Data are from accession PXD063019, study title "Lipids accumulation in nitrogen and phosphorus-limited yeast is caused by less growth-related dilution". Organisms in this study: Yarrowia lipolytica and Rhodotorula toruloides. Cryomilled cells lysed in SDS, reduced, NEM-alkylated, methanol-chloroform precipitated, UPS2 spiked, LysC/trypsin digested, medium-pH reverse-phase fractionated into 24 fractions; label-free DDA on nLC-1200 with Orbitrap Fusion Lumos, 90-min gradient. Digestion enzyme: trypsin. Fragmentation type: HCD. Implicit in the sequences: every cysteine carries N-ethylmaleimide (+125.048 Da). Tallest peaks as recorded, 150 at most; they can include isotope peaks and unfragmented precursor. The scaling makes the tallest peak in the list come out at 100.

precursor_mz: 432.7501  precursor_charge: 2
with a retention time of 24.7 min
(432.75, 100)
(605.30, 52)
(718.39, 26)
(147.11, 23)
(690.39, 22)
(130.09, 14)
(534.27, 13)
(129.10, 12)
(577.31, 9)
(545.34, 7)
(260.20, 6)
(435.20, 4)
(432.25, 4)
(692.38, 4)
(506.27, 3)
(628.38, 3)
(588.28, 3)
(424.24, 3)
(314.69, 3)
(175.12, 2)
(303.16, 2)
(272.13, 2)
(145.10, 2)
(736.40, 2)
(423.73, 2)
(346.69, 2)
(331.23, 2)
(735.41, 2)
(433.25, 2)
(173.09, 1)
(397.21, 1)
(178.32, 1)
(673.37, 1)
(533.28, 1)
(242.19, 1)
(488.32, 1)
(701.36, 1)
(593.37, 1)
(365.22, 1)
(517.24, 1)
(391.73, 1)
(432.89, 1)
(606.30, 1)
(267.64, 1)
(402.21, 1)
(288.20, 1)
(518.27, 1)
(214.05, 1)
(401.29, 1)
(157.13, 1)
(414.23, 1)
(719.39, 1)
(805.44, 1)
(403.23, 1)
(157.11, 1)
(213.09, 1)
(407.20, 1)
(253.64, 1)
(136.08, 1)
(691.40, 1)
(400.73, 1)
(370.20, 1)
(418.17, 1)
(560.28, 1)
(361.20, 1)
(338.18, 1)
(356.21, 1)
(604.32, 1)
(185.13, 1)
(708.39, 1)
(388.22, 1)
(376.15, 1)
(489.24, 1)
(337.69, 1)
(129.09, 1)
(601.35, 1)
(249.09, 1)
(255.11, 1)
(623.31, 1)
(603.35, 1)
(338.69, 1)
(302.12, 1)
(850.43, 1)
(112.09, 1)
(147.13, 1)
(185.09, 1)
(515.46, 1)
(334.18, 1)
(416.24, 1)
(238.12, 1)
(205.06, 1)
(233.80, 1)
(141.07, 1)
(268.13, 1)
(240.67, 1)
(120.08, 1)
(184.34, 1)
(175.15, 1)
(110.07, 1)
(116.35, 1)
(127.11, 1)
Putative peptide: RDYVAIK (95%)
Mods: none | Theoretical neutral mass: 863.4865 Da | Intensity explained: 84% | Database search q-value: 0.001 | Observed mass: 863.486 Da | Order taken from the database: none
Peak labels:
112.09 → imm. R-NH3
129.10 → y1-H2O
130.09 → y1-NH3
136.08 → imm. Y
147.11 → y1
157.13 → internal AI-CO
185.13 → internal AI
242.19 → y2-H2O
255.11 → b2-NH3
260.20 → y2
267.64 → b4++
272.13 → b2
303.16 → b5++
331.23 → y3
334.18 → internal YVA
407.20 → a3
418.17 → b3-NH3
424.24 → p-NH3++
432.75 → p++
433.25 → p++ iso1
435.20 → b3
506.27 → a4
517.24 → b4-NH3
534.27 → b4
577.31 → a5
588.28 → b5-NH3
593.37 → y5
605.30 → b5
606.30 → b5 iso1
690.39 → a6
691.40 → a6 iso1
701.36 → b6-NH3
708.39 → y6
718.39 → b6
719.39 → b6 iso1